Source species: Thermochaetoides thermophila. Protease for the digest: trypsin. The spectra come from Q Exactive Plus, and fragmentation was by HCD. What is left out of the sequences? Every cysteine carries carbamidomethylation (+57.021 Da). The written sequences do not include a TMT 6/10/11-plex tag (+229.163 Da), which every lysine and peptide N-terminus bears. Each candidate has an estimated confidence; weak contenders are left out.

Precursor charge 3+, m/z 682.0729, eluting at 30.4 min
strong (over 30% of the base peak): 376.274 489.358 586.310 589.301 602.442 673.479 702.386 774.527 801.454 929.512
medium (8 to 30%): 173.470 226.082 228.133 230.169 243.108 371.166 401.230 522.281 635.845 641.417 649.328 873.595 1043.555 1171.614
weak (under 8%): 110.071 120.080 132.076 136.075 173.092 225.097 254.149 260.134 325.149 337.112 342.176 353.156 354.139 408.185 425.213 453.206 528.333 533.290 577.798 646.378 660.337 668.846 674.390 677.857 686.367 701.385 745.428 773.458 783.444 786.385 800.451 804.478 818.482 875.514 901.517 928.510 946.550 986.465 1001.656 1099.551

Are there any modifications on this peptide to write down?
Modifications to report: none.

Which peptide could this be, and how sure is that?
ETEIVQNQVTALLK (0.99)

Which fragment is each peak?
y1 (376.274); y2 (489.358); y3 (602.442); y4 (673.479); y5 (774.527); y6 (873.595); y7 (1001.656); b3 (589.301); b4 (702.386); b5 (801.454); b6 (929.512); b7 (1043.555); b8 (1171.614); b5-H2O (783.444); a4 (674.390); a5 (773.458); a6 (901.517); internal TA (173.092); internal VQ (228.133); internal QN (243.108); internal VQN (342.176); internal QNQ (371.166); whole tag (230.169)